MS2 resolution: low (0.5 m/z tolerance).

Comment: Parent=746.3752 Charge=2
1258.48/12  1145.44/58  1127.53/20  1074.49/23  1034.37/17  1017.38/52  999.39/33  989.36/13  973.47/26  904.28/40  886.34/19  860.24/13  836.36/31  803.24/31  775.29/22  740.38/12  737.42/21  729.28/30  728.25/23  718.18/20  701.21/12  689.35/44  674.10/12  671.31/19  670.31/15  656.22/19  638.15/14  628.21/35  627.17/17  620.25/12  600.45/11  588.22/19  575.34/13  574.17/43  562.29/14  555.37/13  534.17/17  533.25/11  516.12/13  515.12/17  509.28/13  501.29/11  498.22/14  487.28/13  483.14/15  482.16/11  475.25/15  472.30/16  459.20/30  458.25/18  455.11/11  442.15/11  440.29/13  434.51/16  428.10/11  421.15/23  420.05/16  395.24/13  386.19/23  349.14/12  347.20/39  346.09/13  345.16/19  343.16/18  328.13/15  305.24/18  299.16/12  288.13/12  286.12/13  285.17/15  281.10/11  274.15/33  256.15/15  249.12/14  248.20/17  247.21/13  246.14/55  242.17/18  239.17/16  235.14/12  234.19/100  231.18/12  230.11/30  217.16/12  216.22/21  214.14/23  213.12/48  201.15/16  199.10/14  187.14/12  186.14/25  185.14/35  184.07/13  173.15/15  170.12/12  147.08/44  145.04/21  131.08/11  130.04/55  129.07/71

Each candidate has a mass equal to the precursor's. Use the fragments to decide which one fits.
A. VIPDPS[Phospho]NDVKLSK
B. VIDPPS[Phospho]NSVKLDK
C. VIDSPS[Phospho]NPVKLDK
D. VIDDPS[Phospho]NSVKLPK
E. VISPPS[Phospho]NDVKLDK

Answer: A
In terms of matched b and y ions, the counts are 13 for A, 8 for B, 4 for C, 4 for D and 4 for E.

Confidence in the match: very strong
What each peak is: y2 at 234.19 | y1-H2O at 129.07 | b10 at 1145.44 | b9 at 1017.38 | b2 at 213.12 | y6 at 689.35 | y1 at 147.08 | y5 at 574.17 | y3 at 347.20 | a2 at 185.14 | b9-H2O at 999.39 | b7 at 803.24 | parent-H2O²⁺ at 737.42 | b10-H2O at 1127.53 | y6²⁺ at 345.16 | b6-H2O or y6-H2O at 671.31 | y4-NH3 at 458.25 | y9²⁺ at 534.17 | y4 at 475.25 | y5+i at 575.34 | b11 at 1258.48